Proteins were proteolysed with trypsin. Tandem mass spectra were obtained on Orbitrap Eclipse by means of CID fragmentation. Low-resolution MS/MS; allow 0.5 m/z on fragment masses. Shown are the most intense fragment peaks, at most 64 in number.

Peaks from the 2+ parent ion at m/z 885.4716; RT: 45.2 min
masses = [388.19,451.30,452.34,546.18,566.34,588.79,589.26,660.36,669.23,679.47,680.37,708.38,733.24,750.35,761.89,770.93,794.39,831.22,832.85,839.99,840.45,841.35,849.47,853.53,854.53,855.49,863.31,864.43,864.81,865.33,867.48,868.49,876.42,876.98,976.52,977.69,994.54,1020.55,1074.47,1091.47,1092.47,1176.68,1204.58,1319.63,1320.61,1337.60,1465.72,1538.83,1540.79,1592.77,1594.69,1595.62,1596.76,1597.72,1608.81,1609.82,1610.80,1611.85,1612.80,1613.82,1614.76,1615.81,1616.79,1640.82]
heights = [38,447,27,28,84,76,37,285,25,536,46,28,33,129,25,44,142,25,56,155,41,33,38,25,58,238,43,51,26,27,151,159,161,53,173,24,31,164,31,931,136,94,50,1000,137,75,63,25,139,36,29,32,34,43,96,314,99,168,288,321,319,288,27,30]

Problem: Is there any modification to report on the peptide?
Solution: Yes. Reportable: a TMTpro tag on the N-terminus, carbamidomethylation on C1 and a TMTpro tag on K9.

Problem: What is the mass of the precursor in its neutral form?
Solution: 1768.929 Da = 2 × (m/z − 1.00728).

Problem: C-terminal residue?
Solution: Lysine [K].

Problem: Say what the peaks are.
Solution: 451.30 -> y1 +K(tmtpro); 566.34 -> y2 +D; 679.47 -> y3 +L; 794.39 -> y4 +D; 1020.55 -> y6 +PE; 1176.68 -> y7 +R; 588.79 -> y7²⁺; 750.35 -> b3 +(tmtpro)-C(cam)ER; 976.52 -> b5 +PE; 1091.47 -> b6 +D; 1204.58 -> b7 +L; 1319.63 -> b8 +D; 660.36 -> b8²⁺; 733.24 -> b3-NH3; 1074.47 -> b6-NH3; 876.42 -> prec-H2O²⁺; 452.34 -> y1+i; 680.37 -> y3+i; 977.69 -> b5+i; 1092.47 -> b6+i; 1320.61 -> b8+i

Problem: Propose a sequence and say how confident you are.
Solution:
- (tmtpro)-C(cam)ERPEDLDK(tmtpro)	99%